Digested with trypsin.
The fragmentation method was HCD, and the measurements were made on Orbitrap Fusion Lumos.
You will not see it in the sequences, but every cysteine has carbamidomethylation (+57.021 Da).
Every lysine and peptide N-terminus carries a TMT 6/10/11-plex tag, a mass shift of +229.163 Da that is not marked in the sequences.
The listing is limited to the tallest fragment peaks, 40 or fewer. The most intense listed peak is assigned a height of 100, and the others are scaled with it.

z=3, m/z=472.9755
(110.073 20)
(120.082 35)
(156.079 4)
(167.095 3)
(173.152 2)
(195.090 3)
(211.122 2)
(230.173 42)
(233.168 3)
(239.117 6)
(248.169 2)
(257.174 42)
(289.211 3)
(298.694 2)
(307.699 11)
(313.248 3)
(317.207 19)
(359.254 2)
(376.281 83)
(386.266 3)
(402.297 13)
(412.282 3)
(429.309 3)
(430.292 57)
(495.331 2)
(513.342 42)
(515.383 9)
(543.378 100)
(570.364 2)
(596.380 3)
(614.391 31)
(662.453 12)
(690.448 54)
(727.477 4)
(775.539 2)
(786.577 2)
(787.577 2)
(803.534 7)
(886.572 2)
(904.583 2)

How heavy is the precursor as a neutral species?
Taking the proton mass 1.00728 off the m/z and then multiplying by 3 gives 1415.905 Da.

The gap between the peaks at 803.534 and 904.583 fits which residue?
The match is threonine (T): gap 101.049, residue mass 101.048.

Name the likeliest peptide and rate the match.
SILFITHK
Confidence: 0.99
Not ruled out: n/a

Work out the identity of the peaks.
543.378 (b3), 376.281 (y1), 430.292 (b2), 690.448 (b4), 230.173 (cleaved tag), 257.174 (y2^2), 513.342 (y2), 120.082 (F immonium), 614.391 (y3), 110.073 (H immonium), 317.207 (b1), 402.297 (a2), 662.453 (a4), 307.699 (y3^2), 515.383 (a3), 803.534 (b5), 239.117 (int(TH)), 727.477 (y4), 412.282 (b2-18), 596.380 (y3-18), 289.211 (a1), 298.694 (y3-18^2), 904.583 (b6), 886.572 (b6-18), 211.122 (int(TH-28)), 495.331 (y2-18), 359.254 (y1-17), 775.539 (a5)

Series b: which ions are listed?
b1, b2, b3, b4, b5 and b6.